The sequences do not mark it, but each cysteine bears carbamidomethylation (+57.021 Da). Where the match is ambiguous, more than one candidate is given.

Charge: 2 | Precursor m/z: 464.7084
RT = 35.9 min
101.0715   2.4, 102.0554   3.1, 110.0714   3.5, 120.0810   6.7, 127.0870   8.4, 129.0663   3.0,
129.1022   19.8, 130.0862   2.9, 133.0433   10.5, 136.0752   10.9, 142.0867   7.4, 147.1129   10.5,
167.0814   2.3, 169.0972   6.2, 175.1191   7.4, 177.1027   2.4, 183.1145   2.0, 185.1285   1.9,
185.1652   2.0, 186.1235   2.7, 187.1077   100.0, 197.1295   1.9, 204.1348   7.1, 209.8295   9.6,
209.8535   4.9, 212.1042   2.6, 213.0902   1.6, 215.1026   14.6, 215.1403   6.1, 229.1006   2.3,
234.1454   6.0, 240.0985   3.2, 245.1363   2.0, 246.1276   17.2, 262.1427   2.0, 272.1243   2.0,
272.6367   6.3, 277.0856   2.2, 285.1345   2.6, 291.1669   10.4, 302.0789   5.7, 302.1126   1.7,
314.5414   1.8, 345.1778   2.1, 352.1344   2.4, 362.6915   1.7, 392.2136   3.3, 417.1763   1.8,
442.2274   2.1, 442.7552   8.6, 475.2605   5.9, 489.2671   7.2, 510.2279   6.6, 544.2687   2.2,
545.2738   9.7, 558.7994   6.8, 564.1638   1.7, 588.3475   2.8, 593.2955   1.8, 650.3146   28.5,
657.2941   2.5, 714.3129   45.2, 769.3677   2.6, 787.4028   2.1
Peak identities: 102.0554 immonium E, 120.0810 immonium F, 129.1022 y1-H2O, 130.0862 y1-NH3, 147.1129 y1, 187.1077 a2, 215.1026 b2, 234.1454 y2, 272.1243 b3, 277.0856 int M[Oxidation]E, 345.1778 y3-H2O, 352.1344 int GFM[Oxidation], 510.2279 y4, 593.2955 y5-CH4SO, 650.3146 y6-CH4SO, 657.2941 y5, 714.3129 y6
Candidate: DVGFM[Oxidation]ESK, 99%
Molecular formula: C39H61N9O15S
Monoisotopic mass: 927.4008 Da
Precursor error: +1.6 ppm
Explained intensity: 54%
Backbone bonds with an ion: 5 of 7
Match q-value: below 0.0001
Source protein: Cysteine desulfurase (BSQ49_07410, A0A3S6QPR5)
Location: 29-36
Residues the ladder does not order: D1-V2, M5-E6
Another precursor seems to contribute: CLNRLENPTSGK, charge 3, m/z 463.57; its peaks: 204.1348 y2, 291.1669 y3, 392.2136 y4, 489.2671 y5, 544.2687 b4

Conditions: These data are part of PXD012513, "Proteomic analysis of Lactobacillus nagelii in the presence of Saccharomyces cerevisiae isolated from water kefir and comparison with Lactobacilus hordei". Recorded for this sample: organism: Liquorilactobacillus hordei; strain: TMW 1.1822; material: whole culture cells; treatment: none (single culture); time: 10 hour; medium: water kefir medium. The peptides result from digestion with trypsin. Spectra were recorded on Q Exactive HF using HCD fragmentation.